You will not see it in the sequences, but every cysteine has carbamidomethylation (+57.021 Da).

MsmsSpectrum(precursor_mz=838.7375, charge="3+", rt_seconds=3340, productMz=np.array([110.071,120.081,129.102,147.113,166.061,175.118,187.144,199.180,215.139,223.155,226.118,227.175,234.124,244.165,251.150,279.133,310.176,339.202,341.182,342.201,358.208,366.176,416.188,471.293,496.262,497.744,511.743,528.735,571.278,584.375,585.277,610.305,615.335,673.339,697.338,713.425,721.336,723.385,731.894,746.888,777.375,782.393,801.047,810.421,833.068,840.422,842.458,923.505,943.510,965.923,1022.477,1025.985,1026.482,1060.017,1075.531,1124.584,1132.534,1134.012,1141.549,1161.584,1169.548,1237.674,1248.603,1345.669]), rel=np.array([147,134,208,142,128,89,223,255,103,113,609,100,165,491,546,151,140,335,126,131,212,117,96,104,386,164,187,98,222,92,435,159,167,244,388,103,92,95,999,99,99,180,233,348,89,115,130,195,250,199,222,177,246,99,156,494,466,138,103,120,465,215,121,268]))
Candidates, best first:
#1 LHDQERGWFPSSMTEEILNPK (very strong, 99%)
PTMs: none
Intensity explained: 44%
Bond coverage: 15 of 20
Species: Homo sapiens
Measured neutral mass: 2513.191 Da
Annotated peaks:
mz,ion
110.071,immonium H
120.081,immonium F
129.102,y1-H2O
147.113,y1
223.155,a2
244.165,y2
251.150,b2
341.182,y3-NH3
358.208,y3
366.176,b3
471.293,y4
511.743,b8 2+
584.375,y5
585.277,b9 2+
673.339,y12 2+
713.425,y6
801.047,y20 3+
833.068,precursor-NH3 3+
842.458,y7
943.510,y8
965.923,b16 2+
1022.477,b8
1132.534,y19 2+
1141.549,a9
1161.584,y10
1169.548,b9
1248.603,y11
1345.669,y12

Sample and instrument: The origin of the sample is Homo sapiens. The proteins were cleaved with trypsin. Fragment ions were generated by HCD.